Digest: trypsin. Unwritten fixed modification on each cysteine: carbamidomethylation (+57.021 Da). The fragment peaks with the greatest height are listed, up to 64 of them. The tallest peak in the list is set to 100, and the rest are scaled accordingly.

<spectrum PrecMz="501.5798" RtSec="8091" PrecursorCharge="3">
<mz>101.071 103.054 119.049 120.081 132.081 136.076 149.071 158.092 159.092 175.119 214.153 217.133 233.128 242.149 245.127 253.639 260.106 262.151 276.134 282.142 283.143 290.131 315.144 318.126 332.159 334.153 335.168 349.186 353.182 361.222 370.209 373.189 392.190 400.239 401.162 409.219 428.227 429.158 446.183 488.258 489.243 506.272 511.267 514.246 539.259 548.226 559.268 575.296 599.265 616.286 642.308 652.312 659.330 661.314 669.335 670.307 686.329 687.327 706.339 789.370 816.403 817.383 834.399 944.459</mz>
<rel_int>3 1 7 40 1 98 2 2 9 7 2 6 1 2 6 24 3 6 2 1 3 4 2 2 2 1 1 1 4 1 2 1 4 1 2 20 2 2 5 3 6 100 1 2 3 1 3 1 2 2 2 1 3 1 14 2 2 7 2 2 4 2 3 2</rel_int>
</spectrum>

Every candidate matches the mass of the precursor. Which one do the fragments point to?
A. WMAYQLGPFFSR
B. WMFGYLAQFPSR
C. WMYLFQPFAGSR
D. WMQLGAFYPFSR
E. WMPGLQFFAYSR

D, i.e. WMQLGAFYPFSR. Ion types: b and y; matched: 4 for A, 6 for B, 3 for C, 15 for D and 3 for E.

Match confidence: firm
Ions assigned: 101.071: imm. Q, 120.081: imm. F, 136.076: imm. Y, 158.092: y1-NH3, 159.092: imm. W, 175.119: y1, 214.153: internal QL-CO, 242.149: internal QL, 245.127: y2-NH3, 253.639: y4^2, 260.106: internal MQ, 262.151: y2, 276.134: internal GAF, 290.131: a2, 318.126: b2, 332.159: internal PFS, 335.168: y5^2, 370.209: internal QLGA, 373.189: internal MQL, 392.190: y3-NH3, 409.219: y3, 429.158: b3-NH3, 446.183: b3, 488.258: y4-H2O, 489.243: y4-NH3, 506.272: y4, 559.268: b4, 599.265: b5-NH3, 616.286: b5, 652.312: y5-NH3, 659.330: a6, 669.335: y5, 670.307: b6-NH3, 687.327: b6, 816.403: y6, 834.399: b7, 944.459: y8